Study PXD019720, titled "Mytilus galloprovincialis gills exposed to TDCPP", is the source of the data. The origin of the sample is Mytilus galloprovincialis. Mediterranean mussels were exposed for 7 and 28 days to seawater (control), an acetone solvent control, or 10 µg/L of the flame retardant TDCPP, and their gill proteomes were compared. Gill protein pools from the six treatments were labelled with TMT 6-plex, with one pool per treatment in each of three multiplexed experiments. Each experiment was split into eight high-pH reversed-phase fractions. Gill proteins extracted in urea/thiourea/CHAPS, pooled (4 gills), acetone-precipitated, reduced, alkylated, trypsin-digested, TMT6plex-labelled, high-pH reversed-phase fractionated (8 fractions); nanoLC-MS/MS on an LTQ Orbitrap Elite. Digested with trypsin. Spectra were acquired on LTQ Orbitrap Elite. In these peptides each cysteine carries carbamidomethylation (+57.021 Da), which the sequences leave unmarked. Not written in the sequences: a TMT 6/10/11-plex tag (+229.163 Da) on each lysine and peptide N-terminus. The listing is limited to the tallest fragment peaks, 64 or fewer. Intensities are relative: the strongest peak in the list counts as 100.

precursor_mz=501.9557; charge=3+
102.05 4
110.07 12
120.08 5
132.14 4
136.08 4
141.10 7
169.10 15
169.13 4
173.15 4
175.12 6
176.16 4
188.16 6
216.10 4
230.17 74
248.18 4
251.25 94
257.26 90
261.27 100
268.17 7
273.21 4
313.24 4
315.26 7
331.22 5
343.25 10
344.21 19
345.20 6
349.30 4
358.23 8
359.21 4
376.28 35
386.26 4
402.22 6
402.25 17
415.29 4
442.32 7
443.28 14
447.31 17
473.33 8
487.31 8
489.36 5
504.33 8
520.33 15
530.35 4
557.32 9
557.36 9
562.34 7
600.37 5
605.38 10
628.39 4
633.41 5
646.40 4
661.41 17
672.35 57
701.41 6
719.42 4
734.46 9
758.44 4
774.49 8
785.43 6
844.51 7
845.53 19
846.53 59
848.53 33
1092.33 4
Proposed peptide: NVNDLNTQK, confident, 99%
Backbone bonds with an ion: 8 of 8 | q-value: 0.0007 | Neutral mass: 1502.845 Da | Residues whose order the peaks leave open: none
Peak labels: y1 = 376.28, y2 = 504.33, y3 = 605.38, y4 = 719.42, b1 = 344.21, b2 = 443.28, b3 = 557.32, b4 = 672.35, b5 = 785.43, y2-NH3 = 487.31, y4-H2O = 701.41, a2 = 415.29, tag ion = 230.17